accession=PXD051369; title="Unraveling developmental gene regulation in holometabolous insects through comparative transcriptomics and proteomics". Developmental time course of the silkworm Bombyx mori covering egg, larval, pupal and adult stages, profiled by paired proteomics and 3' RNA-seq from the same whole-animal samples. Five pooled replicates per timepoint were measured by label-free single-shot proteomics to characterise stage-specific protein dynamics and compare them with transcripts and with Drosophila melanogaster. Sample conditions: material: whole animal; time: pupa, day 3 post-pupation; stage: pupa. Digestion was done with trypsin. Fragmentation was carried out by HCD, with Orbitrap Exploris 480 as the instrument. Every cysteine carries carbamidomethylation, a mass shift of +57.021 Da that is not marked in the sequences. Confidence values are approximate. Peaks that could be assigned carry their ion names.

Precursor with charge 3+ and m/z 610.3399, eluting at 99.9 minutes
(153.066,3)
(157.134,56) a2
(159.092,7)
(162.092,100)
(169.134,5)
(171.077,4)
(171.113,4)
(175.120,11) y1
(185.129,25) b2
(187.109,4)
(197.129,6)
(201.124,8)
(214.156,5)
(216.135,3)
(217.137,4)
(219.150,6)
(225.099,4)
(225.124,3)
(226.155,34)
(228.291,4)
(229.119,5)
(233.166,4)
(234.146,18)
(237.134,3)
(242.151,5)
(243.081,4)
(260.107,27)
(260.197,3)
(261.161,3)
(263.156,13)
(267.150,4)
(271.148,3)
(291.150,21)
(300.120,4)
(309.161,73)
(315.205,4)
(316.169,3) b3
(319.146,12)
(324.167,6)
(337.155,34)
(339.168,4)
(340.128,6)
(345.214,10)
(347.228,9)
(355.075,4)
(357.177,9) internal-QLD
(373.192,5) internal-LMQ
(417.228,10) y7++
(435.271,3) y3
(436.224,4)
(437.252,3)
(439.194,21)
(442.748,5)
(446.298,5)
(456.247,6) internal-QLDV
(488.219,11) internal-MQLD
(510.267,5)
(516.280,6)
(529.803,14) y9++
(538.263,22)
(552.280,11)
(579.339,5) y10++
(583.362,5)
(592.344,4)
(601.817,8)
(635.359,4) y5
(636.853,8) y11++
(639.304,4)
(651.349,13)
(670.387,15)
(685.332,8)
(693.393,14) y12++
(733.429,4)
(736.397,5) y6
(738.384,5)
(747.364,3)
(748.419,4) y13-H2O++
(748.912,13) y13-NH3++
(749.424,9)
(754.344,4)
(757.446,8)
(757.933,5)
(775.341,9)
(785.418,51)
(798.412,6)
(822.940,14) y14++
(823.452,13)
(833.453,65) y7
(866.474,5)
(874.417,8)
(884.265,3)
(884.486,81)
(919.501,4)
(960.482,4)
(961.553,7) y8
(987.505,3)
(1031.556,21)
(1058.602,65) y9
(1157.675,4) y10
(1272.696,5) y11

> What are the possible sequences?
ALMQLDVPKPTAELFR
Confidence: 0.99

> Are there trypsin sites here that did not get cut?
No missed cleavages.

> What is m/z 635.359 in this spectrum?
m/z 635.359 is y5: the last 5 residues (AELFR), charge 1+.

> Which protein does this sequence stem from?
UDP-galactose 4-epimerase (692916, Q2F5U7), residues 340 to 355.

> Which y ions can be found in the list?
y1, y3, y5, y6, y7, y8, y9, y10, y11, y12 and y14.